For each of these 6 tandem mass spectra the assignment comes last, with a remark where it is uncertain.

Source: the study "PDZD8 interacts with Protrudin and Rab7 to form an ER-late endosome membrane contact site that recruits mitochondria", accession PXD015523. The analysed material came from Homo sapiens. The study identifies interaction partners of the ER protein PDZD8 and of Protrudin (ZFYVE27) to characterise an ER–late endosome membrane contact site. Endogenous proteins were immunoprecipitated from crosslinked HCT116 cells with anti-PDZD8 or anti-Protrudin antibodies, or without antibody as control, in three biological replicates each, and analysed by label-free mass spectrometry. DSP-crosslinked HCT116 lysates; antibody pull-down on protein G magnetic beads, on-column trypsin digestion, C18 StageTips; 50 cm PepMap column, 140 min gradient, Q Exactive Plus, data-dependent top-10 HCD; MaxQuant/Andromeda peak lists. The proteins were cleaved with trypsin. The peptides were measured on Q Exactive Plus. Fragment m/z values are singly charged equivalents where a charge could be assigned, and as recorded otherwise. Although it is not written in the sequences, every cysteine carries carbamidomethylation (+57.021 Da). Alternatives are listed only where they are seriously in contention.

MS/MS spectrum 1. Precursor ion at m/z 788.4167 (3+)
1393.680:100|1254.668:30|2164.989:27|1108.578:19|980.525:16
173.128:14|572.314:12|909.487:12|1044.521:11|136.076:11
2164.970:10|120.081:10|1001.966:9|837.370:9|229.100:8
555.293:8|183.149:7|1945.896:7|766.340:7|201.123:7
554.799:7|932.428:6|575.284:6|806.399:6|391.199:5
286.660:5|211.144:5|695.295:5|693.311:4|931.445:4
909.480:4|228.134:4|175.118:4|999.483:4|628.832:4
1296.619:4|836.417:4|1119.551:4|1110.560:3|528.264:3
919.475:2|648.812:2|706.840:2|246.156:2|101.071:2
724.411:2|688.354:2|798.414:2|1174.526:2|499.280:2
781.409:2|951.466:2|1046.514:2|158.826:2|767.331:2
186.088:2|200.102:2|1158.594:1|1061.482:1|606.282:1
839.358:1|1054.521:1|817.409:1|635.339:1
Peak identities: 175.118 = y1 +R | 246.156 = y2 +A | 575.284 = y5 +AEE | 688.354 = y6 +L | 931.445 = y8 +DQ | 1044.521 = y9 +I | 1254.668 = y11 +PI | 724.411 = b7 | 909.487 = b9 +GQ | 980.525 = b10 +A | 1108.578 = b11 +Q | 554.799 = b11^2+ | 798.414 = y7-H2O | 101.071 = immonium Q
Suggested sequence: VGRPSNIGQAQPIIDQLAEEAR isolated at M+1 (confidence 75%); alternatively VGRPSNIGQAQPIIDQ[+0.9840]LAEEAR (confidence 10%)
The extra dalton could be deamidation or an isotope peak.

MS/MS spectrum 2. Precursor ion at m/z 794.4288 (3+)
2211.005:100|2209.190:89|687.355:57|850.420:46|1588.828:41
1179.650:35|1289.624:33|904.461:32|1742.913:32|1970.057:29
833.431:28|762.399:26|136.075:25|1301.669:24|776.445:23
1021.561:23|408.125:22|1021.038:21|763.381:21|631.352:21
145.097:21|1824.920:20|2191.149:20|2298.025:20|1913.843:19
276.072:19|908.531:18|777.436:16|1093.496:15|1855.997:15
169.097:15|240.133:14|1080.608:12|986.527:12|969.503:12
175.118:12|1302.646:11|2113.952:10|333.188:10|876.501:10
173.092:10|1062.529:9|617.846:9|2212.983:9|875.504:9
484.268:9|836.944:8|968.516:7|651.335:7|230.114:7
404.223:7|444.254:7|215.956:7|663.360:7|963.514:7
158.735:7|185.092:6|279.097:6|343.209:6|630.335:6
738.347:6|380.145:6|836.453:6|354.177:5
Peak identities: 175.118 = y1 +R | 333.188 = y3 +SA | 404.223 = y4 +A | 631.352 = y6 +NL | 762.399 = y7 +M | 833.431 = y8 +A | 904.461 = y9 +A | 1062.529 = y11 +SA | 1301.669 = y14 +PAA | 651.335 = y14^2+ | 836.453 = y17^2+ +SR[+14.0157]I | 1742.913 = y18 +A | 1855.997 = y19 +L | 1970.057 = y20 +N | 1021.038 = y21^2+ +A | 2209.190 = y23 +PA | 173.092 = b2 +TA | 484.268 = b10^2+ | 1080.608 = b11 +I | 2191.149 = y23-H2O | 145.097 = a2 | 230.114 = AAS internal | 240.133 = APA internal | 354.177 = PAAN internal
Suggested sequence: TAPAANLASR[+14.0157]IPAASAAAMNLASAR (confidence 85%)
Calculated mass: 2380.2645 Da; Mass error: +0.0 ppm

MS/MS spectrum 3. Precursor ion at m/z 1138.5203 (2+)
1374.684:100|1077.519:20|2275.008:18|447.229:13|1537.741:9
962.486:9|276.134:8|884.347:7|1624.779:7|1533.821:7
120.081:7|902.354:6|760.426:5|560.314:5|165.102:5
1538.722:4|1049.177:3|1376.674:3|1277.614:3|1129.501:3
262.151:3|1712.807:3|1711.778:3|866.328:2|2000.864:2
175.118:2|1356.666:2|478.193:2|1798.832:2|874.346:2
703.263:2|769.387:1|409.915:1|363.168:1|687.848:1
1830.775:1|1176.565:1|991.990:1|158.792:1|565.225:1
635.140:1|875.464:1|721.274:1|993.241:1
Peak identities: 175.118 = y1 +R | 262.151 = y2 +S | 447.229 = y4 +GQ | 560.314 = y5 +L | 760.426 = y7 +SL | 875.464 = y8 +N[+0.9840] | 962.486 = y9 +S | 1077.519 = y10 +D | 1176.565 = y11 +V | 1277.614 = y12 +T | 1374.684 = y13 +P | 687.848 = y13^2+ | 1537.741 = y14 +Y | 769.387 = y14^2+ | 1624.779 = y15 +S | 1798.832 = y17 +SS | 2000.864 = y19 +SD | 276.134 = b2 +FQ | 363.168 = b3 +S | 478.193 = b4 +D | 565.225 = b5 +S | 902.354 = b8 +SSY | 1356.666 = y13-H2O | 721.274 = b7-H2O | 884.347 = b8-H2O | 1129.501 = parent-H2O^2+ | 120.081 = immonium F
Suggested sequence: FQSDSSSYPTVDSN[+0.9840]SLLGQSR (confidence 99%)
Calculated mass: 2275.0240 Da; Mass error: +0.9 ppm

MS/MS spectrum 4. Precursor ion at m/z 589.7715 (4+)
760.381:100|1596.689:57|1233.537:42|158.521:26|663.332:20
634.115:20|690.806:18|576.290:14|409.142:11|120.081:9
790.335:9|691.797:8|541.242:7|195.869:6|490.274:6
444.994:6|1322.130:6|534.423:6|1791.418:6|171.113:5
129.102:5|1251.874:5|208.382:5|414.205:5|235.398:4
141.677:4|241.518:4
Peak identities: 576.290 = y5 | 663.332 = y6 +S | 760.381 = y7 +P | 171.113 = b2 +VA | 1233.537 = b11 | 690.806 = b12^2+ +F | 1596.689 = b14 +TD | 129.102 = y1-H2O | 790.335 = b14-NH3^2+ | 120.081 = immonium F
Suggested sequence: VAMNKEHHN[+0.9840]GNFTDPSSVNEK (confidence 65%); alternatively VAMNKEHHNGN[+0.9840]FTDPSSVNEK (confidence 10%); alternatively VAMN[+0.9840]KEHHNGNFTDPSSVNEK (confidence 10%)
Too few site-determining ions to place the modification firmly.

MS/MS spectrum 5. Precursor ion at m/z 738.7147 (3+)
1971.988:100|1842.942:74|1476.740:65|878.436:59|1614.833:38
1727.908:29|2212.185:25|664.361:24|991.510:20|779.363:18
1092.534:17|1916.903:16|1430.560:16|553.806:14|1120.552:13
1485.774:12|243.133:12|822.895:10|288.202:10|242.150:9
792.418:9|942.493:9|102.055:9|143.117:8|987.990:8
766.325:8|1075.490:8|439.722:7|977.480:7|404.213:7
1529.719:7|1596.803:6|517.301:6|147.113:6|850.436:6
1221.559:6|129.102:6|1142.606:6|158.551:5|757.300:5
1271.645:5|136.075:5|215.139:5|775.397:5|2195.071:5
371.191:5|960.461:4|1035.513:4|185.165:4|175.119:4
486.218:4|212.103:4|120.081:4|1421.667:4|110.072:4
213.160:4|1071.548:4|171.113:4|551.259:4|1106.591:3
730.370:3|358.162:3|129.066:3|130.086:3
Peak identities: 147.113 = y1 +K | 1142.606 = y10 | 1485.774 = y13 +TLE | 1614.833 = y14 +E | 1727.908 = y15 +I | 1842.942 = y16 +D | 1971.988 = y17 +E | 1071.548 = y19^2+ +GI | 129.066 = b2 +AG | 242.150 = b3 +I | 371.191 = b4 +E | 486.218 = b5 +D | 1271.645 = b12 | 129.102 = y1-H2O | 130.086 = y1-NH3 | 1596.803 = y14-H2O | 977.480 = y17-H2O^2+ | 358.162 = IED internal | 102.055 = immonium E | 110.072 = immonium H
Suggested sequence: AGIEDIETLESLSLDQHSKK isolated at M+1 (confidence 99%)
Calculated mass: 2212.1223 Da

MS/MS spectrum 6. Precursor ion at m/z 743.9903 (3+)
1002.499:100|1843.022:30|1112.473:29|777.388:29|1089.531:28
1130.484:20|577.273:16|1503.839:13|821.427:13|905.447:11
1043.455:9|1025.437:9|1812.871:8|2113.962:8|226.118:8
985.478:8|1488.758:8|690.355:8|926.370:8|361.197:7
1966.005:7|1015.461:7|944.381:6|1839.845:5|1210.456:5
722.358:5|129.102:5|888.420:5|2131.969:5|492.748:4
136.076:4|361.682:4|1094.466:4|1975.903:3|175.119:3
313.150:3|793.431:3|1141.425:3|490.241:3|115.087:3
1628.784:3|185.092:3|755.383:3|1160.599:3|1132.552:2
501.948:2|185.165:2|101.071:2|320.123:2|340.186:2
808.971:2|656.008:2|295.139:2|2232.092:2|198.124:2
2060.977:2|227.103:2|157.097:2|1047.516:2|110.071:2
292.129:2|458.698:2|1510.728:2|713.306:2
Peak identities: 175.119 = y1 +R | 361.197 = y2 +W | 490.241 = y3 +E | 577.273 = y4 +S | 690.355 = y5 +L | 777.388 = y6 +S | 905.447 = y7 +Q | 1002.499 = y8 +P | 1089.531 = y9 +S | 1510.728 = y14 | 1812.871 = y17 +SSQ | 1975.903 = y18 +Y | 1141.425 = b11 | 888.420 = y7-NH3 | 985.478 = y8-NH3 | 492.748 = y8-H2O^2+ | 320.123 = b3-H3PO4 | 944.381 = b10-H3PO4 | 1043.455 = b11-H3PO4 | 1130.484 = b12-H3PO4 | 1210.456 = b12-H2O | 926.370 = b18-H2O^2+ | 157.097 = SP-CO internal | 185.092 = SP internal | 198.124 = PQ-CO internal | 226.118 = PQ internal | 295.139 = SPQ-H2O internal | 313.150 = SPQ internal | 101.071 = immonium Q | 110.071 = immonium H | 136.076 = immonium Y
Suggested sequence: S[+79.9663]SYSSQHGGAVSPQSLSEWR (confidence 45%); alternatively SS[+79.9663]YSSQHGGAVSPQSLSEWR (confidence 25%); alternatively SSYS[+79.9663]SQHGGAVSPQSLSEWR (confidence 10%); alternatively SSYSS[+79.9663]QHGGAVSPQSLSEWR (confidence 10%)
Too few site-determining ions to place the modification firmly.